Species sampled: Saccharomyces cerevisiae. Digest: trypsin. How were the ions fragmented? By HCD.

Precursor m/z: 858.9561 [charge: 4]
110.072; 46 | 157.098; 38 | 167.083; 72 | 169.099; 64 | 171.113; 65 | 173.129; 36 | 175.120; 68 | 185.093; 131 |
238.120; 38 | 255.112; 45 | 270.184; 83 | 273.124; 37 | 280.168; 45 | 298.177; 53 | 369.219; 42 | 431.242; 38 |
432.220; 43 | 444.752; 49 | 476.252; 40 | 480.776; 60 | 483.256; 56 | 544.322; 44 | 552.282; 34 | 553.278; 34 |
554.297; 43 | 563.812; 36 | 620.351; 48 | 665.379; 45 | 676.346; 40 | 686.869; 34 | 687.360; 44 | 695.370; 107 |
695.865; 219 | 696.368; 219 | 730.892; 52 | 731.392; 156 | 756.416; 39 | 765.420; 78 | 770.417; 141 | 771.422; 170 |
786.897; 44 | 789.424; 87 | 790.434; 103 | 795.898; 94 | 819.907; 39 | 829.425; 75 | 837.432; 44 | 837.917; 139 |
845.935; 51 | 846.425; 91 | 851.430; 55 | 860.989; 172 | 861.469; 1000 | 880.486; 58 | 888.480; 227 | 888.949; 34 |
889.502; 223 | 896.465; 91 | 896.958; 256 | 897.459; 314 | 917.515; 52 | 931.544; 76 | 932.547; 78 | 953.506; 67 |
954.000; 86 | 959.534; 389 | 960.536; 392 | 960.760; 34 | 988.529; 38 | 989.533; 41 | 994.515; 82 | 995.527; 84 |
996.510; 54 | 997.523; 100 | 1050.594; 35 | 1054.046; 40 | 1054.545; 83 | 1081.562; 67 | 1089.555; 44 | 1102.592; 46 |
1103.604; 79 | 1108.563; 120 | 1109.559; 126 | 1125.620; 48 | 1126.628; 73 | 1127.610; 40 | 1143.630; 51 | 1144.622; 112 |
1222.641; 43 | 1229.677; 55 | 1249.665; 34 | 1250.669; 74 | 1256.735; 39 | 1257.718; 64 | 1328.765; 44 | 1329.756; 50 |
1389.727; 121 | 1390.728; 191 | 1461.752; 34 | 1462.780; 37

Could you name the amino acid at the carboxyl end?
Residue: arginine (R).

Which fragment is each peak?
y1 +R (175.12), y4 +ANA (431.24), y5 +L (544.32), y7 +PE (770.42), y9 +HS (994.52), y10 +N (1108.56), y13 +PAI (1389.73), y13(2+) (695.37), y14(2+) +A (730.89), y16(2+) +TE (845.94), y17(2+) +T (896.47), y19(2+) +SI (996.51), b4 (432.22), b6 +PF (676.35), b7 +L (789.42), b8 +V (888.48), b8(2+) (444.75), b9 +A (959.53), b11 +PS (1143.63), y13-NH3(2+) (686.87), y15-NH3(2+) (786.90), y16-NH3(2+) (837.43), b7-H2O (771.42), b11-H2O (1125.62), b11-NH3(2+) (563.81), b12-NH3(2+) (620.35), b15-NH3(2+) (756.42), a9 (931.54), internal-PSI-H2O (280.17), internal-PSI (298.18), internal-PSIAN (483.26), Imm-H (110.07), a9+i (932.55), b9+i (960.54), y9+i (995.53), y10+i (1109.56), y13+i (1390.73)

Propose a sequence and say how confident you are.
SSTRPFLVAPSIANSITTEAPAINHSPELANAR
Confidence: 0.99

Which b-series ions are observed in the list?
b4, b6, b7, b8, b9 and b11.

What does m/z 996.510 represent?
The peak at m/z 996.510 is assigned to y19(2+), which represents the last 19 residues (SITTEAPAINHSPELANAR), charge 2+.

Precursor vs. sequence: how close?
Calculated m/z: 858.9522; error: +4.5 ppm.

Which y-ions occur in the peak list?
y1, y4, y5, y7, y9, y10, y13, y14, y16, y17 and y19.